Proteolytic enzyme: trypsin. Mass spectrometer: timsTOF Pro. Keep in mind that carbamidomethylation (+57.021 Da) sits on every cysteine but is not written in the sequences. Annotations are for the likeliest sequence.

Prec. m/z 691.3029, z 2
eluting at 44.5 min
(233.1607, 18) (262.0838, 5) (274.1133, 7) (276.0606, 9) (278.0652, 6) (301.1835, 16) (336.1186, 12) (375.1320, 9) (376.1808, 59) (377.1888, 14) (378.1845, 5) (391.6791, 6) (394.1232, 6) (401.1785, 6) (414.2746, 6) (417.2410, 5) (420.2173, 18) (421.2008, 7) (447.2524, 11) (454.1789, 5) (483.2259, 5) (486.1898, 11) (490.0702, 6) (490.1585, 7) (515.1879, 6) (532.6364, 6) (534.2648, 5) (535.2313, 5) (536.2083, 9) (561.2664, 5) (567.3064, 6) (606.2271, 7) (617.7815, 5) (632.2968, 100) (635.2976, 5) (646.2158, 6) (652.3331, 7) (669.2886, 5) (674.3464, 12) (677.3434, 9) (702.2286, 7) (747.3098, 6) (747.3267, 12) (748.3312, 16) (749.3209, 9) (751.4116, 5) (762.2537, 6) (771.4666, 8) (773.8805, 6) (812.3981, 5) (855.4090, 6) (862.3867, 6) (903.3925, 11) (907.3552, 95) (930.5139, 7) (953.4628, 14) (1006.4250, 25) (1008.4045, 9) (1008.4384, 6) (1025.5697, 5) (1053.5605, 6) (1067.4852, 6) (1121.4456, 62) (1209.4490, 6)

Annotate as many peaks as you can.
y3 +WSK = 420.2173, y5 +PD = 632.2968, y6 +D = 747.3267, y7 +C = 907.3552, y7++ = 454.1789, y8 +V = 1006.4250, y9 +D = 1121.4456, y10++ +L = 617.7815, b3 +FLD = 376.1808, a2 = 233.1607, internal-CD = 276.0606, internal-DVC = 375.1320, internal-DVCD = 490.1585

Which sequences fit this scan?
FLDVCDPDWSK (prob. 99%)

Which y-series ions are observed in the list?
y3, y5, y6, y7, y8, y9 and y10.

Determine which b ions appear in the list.
b3.